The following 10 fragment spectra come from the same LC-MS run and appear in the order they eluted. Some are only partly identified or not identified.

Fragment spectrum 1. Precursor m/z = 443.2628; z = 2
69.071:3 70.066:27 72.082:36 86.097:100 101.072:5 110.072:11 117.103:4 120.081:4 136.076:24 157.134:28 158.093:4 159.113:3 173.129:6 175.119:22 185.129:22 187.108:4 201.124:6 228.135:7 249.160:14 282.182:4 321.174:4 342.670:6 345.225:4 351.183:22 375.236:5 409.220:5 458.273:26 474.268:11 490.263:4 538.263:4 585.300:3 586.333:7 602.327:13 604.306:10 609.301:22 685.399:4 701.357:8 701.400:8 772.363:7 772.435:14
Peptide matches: {"IAVQEAVR": "very likely"}
Annotated peaks: 72.082 [imm V], 86.097 [imm L/I], 101.072 [imm Q], 157.134 [a2], 158.093 [y1-NH3], 175.119 [y1], 185.129 [b2], 228.135 [internal VQ], 345.225 [y3], 474.268 [y4], 585.300 [y5-NH3], 602.327 [y5], 701.400 [y6], 772.435 [y7]

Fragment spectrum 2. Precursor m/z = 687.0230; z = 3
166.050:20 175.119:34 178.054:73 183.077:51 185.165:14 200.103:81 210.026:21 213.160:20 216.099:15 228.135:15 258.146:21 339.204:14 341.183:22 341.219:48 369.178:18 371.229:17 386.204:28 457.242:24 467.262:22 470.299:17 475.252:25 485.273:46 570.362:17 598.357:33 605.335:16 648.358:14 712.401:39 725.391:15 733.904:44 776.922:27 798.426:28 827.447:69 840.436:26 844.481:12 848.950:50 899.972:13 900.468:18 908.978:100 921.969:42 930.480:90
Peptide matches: none found

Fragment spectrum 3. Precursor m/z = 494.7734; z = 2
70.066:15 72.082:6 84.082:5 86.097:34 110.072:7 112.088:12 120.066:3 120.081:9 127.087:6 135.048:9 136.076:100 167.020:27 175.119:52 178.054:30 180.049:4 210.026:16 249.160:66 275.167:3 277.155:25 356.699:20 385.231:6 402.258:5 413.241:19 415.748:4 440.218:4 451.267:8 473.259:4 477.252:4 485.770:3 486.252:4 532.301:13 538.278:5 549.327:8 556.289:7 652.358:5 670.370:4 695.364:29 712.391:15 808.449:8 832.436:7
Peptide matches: {"YLYFARR": "likely"}
Annotated peaks: 86.097 [imm L/I], 112.088 [imm R-NH3], 120.081 [imm F], 136.076 [imm Y], 175.119 [y1], 249.160 [a2], 275.167 [y4(2+)], 277.155 [b2], 356.699 [y5(2+)], 385.231 [y3-NH3], 402.258 [y3], 413.241 [y6(2+)], 440.218 [b3], 485.770 [precursor-H2O(2+)], 532.301 [y4-NH3], 538.278 [internal YFAR], 549.327 [y4], 695.364 [y5-NH3], 712.391 [y5], 808.449 [y6-NH3]

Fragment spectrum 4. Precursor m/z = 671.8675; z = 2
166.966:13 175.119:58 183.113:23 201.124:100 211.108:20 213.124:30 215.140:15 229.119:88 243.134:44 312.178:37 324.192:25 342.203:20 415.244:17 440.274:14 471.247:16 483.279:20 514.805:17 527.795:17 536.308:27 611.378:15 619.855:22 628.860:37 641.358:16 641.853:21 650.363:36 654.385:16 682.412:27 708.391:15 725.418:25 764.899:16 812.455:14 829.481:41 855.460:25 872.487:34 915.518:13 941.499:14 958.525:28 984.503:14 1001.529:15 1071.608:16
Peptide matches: {"LDLEQWIRNR": "likely"}
Annotated peaks: 175.119 [y1], 201.124 [a2], 211.108 [b2-H2O], 215.140 [internal LE-CO], 229.119 [b2], 243.134 [internal LE], 324.192 [b3-H2O], 342.203 [b3], 471.247 [b4], 855.460 [y6-NH3], 872.487 [y6], 984.503 [y7-NH3], 1001.529 [y7]

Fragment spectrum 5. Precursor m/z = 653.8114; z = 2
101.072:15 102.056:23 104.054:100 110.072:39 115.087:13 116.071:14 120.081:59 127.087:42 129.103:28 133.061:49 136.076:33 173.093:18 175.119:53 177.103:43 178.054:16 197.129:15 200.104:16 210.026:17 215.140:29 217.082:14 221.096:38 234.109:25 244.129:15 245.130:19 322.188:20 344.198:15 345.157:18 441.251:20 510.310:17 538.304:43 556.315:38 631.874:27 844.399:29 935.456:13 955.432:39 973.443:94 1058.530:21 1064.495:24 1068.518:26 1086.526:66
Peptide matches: {"ELC[Carbamidomethyl]ARVDELMA": "likely"}
Annotated peaks: 102.056 [a1], 104.054 [imm M], 215.140 [a2], 221.096 [y2], 345.157 [internal LC[Carbamidomethyl]A], 844.399 [b7], 955.432 [b8-H2O], 973.443 [b8], 1058.530 [a9], 1064.495 [y9], 1068.518 [b9-H2O], 1086.526 [b9]

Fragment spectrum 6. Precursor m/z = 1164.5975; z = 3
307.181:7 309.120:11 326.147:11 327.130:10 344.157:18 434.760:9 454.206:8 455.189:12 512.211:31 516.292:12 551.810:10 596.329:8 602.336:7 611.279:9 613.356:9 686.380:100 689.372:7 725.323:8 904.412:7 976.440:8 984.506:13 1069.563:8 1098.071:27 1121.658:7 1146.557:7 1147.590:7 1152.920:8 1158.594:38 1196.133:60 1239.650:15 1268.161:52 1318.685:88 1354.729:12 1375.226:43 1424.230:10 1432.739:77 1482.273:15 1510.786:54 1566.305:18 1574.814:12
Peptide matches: {"[Gln->pyro-Glu]-QSQQGVDITGSPVGGIQNGNSIPATAYGVVPANRR": "very likely"}
Annotated peaks: 307.181 [y5(2+)], 309.120 [b3-H2O], 326.147 [internal SQQ-H2O], 327.130 [b3], 344.157 [internal SQQ], 434.760 [y8(2+)], 455.189 [b4], 512.211 [b5], 551.810 [y10(2+)], 596.329 [y5-NH3], 602.336 [y11(2+)], 611.279 [b6], 613.356 [y5], 686.380 [y13(2+)], 984.506 [y19-NH3(2+)], 1069.563 [y21-NH3(2+)], 1098.071 [y22-NH3(2+)], 1158.594 [precursor-H2O(3+)], 1196.133 [y24-NH3(2+)], 1239.650 [y25-NH3(2+)], 1268.161 [y26-NH3(2+)], 1318.685 [y27-NH3(2+)], 1354.729 [y13-NH3], 1375.226 [y28-NH3(2+)], 1432.739 [y29-NH3(2+)], 1482.273 [y30-NH3(2+)], 1510.786 [y31-NH3(2+)], 1574.814 [y32-NH3(2+)]

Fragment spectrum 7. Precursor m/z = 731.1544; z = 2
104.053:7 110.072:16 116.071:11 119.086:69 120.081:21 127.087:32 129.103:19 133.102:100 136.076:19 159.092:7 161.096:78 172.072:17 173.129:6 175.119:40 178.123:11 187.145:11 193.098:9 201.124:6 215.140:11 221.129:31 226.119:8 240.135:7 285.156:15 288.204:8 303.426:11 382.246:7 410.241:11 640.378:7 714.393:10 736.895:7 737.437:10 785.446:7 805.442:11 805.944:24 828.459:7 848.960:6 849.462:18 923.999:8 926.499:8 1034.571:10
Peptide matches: no reliable match

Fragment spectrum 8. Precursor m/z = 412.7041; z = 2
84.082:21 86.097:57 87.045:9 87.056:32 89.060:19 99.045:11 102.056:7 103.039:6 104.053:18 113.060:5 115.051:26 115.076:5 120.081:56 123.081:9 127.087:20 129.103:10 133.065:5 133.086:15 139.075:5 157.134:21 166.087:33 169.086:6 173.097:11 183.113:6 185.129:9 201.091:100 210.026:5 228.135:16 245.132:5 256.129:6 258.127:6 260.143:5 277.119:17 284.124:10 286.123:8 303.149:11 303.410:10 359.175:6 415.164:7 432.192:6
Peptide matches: none found

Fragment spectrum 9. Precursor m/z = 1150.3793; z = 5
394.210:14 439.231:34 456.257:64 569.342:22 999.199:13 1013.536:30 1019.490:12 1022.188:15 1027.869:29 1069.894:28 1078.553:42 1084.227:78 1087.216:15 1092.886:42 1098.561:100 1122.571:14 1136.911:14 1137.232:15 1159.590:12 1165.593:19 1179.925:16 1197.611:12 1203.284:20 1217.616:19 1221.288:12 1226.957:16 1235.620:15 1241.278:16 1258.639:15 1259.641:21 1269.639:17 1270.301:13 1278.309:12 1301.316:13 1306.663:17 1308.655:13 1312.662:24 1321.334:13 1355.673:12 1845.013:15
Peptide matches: no confident match

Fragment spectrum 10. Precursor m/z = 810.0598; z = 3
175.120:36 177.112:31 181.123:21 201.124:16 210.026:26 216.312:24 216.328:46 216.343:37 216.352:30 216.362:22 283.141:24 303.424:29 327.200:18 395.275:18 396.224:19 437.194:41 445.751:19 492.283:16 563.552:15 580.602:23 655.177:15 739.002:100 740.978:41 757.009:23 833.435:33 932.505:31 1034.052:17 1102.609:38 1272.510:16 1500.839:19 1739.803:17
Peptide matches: no confident match

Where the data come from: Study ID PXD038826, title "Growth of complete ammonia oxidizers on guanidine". Sample from Candidatus Nitrospira inopinata. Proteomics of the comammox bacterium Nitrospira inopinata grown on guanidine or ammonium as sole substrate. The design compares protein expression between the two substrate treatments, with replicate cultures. The proteins had been digested by trypsin. Mass spectrometer Q Exactive HF, fragmentation HCD.